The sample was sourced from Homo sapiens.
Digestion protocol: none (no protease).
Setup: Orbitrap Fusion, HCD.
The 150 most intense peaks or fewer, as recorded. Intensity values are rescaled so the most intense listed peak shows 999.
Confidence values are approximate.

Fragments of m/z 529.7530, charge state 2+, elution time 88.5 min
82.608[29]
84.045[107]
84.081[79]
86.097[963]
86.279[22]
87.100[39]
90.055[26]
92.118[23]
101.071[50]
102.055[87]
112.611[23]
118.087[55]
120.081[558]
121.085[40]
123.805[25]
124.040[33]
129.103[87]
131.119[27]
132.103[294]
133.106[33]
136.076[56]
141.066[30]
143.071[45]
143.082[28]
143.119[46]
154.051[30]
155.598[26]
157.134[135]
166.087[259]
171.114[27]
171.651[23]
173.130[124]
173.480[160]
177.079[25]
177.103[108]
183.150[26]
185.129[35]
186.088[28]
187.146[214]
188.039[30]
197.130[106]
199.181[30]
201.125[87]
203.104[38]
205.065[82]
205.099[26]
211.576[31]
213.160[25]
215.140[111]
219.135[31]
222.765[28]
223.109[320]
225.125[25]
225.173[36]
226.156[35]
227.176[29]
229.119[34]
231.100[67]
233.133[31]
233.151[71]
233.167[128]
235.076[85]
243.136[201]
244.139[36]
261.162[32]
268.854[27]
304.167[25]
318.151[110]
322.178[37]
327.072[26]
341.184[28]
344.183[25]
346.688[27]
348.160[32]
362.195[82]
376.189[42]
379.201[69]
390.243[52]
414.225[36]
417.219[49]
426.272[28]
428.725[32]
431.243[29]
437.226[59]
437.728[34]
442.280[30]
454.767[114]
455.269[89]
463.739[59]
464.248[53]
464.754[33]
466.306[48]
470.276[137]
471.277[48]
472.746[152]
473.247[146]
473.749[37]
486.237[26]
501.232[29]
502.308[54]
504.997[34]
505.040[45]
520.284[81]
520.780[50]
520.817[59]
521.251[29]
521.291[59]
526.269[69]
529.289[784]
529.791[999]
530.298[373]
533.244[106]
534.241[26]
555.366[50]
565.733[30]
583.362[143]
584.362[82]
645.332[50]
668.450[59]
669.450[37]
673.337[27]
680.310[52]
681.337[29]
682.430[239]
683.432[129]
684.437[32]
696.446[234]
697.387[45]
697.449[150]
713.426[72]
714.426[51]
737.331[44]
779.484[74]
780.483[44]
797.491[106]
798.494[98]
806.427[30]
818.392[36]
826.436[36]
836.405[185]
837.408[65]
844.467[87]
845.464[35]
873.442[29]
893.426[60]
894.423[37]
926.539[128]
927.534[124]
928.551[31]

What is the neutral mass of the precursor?
The calculation (m/z − 1.00728) × 2 returns 1057.491 Da.

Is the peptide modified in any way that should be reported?
Modified: yes (oxidation on M2).

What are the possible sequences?
SM[Oxidation]IGQFGVGF
How sure: high

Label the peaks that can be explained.
y1: 166.087
y2: 223.109
y3: 322.178
y4: 379.201
y5: 526.269
b2: 235.076
b3: 348.160
b5: 533.244
b6: 680.310
b7: 737.331
b8: 836.405
b9: 893.426
y2-18: 205.099
y3-18: 304.167
b4-64: 341.184
b7-64: 673.337
b8-18: 818.392
M[Oxidation]IG internal: 318.151
imm(Q-17): 84.045
imm(L/I): 86.097
imm(Q): 101.071
imm(F): 120.081
imm(L/I) isotope: 87.100
imm(F) isotope: 121.085
b8 isotope: 837.408
b9 isotope: 894.423

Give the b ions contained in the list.
b2, b3, b5, b6, b7, b8 and b9.

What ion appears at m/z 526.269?
m/z 526.269 is due to y5, that is, the last 5 residues (FGVGF), charge 1+.

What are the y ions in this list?
y1, y2, y3, y4 and y5.

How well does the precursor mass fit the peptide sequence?
The computed m/z is 529.7524; the error is therefore +1.1 ppm.